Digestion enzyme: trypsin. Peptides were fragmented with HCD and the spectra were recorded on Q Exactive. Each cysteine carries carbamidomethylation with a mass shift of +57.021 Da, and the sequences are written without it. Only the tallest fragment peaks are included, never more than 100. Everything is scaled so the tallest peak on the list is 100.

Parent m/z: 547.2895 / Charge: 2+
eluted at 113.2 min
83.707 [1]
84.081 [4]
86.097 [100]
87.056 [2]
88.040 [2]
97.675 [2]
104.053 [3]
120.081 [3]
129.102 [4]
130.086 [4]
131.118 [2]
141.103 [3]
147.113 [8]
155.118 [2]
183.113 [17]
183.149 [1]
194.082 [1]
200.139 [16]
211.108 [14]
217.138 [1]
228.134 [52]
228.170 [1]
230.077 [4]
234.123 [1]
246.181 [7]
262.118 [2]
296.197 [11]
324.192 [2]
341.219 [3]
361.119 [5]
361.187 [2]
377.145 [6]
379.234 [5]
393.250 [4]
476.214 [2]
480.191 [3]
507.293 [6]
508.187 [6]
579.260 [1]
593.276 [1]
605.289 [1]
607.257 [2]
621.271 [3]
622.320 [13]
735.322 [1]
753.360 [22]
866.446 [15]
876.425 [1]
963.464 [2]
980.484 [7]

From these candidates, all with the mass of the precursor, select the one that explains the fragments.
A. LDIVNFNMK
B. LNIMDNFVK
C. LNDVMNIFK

The answer is LNIMDNFVK, option B.

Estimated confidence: 99%
Identified fragments: 86.10 (L/I immonium) | 228.13 (b(2)) | 753.36 (y(6)) | 200.14 (a(2)) | 866.45 (y(7)) | 211.11 (b(2)-NH3) | 622.32 (y(5)) | 147.11 (y(1)) | 246.18 (y(2)) | 980.48 (y(8)) | 377.15 (DNF internal) | 507.29 (y(4)) | 508.19 (MDNF internal) | 361.12 (MDN internal) | 130.09 (y(1)-NH3) | 393.25 (y(3)) | 84.08 (K-NH3 immonium) | 129.10 (y(1)-H2O) | 230.08 (DN internal) | 341.22 (b(3)) | 104.05 (M immonium) | 120.08 (F immonium) | 88.04 (D immonium) | 963.46 (y(8)-NH3) | 324.19 (b(3)-NH3) | 361.19 (NFV internal) | 476.21 (DNFV internal) | 262.12 (NF internal) | 87.06 (N immonium) | 234.12 (NF-CO internal) | 228.17 (y(2)-H2O) | 605.29 (y(5)-NH3)